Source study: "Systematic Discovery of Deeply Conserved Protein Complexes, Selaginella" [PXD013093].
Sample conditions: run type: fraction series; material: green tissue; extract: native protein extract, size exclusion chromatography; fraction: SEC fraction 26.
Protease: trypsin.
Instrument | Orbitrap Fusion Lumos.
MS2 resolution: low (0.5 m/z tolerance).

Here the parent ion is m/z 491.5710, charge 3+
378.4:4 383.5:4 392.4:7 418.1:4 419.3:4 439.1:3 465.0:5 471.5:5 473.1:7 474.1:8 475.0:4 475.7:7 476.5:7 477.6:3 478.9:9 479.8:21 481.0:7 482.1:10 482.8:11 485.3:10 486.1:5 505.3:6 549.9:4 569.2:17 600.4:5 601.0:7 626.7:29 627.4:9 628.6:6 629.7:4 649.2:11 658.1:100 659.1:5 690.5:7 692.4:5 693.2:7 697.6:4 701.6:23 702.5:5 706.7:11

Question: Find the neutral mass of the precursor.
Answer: The m/z less the proton mass (1.00728), all multiplied by 3, is 1471.691 Da.

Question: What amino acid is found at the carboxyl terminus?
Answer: Lysine, i.e. K.

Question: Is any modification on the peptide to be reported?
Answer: No.

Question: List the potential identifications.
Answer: ASDTTHGLGQAASEK
Assignment confidence: 0.99

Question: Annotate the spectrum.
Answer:
- 505.3: y5
- 658.1: y13^2
- 690.5: y7
- 701.6: y14^2

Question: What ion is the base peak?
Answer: The signal at m/z 658.1 is annotated y13^2: the last 13 residues (DTTHGLGQAASEK), charge 2+.

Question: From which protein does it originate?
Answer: Uncharacterized protein (SELMODRAFT_441449, D8RJM8), residues 30 to 44.

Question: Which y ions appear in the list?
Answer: y5, y7, y13 and y14.